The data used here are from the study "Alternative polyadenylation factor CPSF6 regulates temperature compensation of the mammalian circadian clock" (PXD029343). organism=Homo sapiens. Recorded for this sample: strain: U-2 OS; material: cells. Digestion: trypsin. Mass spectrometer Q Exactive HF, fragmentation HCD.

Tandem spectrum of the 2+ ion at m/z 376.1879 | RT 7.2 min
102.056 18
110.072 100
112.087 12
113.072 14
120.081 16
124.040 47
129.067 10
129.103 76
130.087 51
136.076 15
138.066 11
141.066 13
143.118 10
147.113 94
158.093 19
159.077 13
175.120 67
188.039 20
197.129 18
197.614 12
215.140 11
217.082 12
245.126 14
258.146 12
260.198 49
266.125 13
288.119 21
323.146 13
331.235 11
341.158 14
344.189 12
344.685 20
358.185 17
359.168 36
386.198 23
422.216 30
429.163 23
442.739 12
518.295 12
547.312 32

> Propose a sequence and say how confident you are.
GM(ox)SEALK
Estimated confidence: confident
Could also be: none close

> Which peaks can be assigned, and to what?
{"imm(E)": 102.056, "y1-H2O": 129.103, "y1-NH3": 130.087, "b2-CH4SO": 141.066, "y1": 147.113, "y2": 260.198, "int SEA": 288.119, "y3": 331.235, "precursor-CH4SO 2+": 344.189, "y5": 547.312}

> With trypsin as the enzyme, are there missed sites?
Missed sites: 0.

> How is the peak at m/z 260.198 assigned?
Ion y2 is the peak at m/z 260.198: the last 2 residues (LK), charge 1+.

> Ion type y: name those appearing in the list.
y1, y2, y3 and y5.

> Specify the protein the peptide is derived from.
Mth938 domain-containing protein (AAMDC, Q9H7C9), residues 70 to 76.